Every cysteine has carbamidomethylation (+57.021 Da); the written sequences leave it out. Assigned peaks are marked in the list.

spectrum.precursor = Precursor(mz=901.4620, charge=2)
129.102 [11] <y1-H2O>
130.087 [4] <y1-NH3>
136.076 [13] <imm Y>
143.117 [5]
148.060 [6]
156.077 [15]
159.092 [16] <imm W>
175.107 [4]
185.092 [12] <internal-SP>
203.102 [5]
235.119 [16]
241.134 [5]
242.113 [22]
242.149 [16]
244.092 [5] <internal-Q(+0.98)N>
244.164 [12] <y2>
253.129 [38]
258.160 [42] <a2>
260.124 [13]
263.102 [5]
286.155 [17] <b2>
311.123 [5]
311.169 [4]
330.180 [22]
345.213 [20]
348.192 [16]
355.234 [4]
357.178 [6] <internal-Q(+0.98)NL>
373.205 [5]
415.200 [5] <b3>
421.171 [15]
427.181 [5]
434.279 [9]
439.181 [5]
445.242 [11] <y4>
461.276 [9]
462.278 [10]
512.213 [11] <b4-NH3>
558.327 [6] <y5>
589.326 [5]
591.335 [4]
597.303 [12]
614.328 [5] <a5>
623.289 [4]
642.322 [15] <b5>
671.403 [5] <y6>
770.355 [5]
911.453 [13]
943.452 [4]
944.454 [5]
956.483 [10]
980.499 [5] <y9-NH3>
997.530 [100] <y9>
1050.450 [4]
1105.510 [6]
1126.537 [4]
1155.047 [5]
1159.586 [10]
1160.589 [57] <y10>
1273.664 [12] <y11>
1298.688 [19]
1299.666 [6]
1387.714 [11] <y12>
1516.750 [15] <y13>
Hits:
1. WVQ(+0.98)NLYPNDIINSPK, probability 0.98
Modifications: deamidation on Q3; Calculated monoisotopic mass: 1800.9046 Da; Error: +2.7 ppm; Share of listed intensity explained: 50%; Organism: Homo sapiens; Order not shown by the fragments: W1-V2, P7-D9, N12-S13, P14-K15

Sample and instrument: The sample was prepared from Homo sapiens. The sample: material: peripheral blood mononuclear cell nuclear extract; treatment: none (nuclear proteome); extract: nuclear extract, FASP digest; method: label-free, SAX fractionation; fraction: SAX pH 4. Fragmentation = HCD.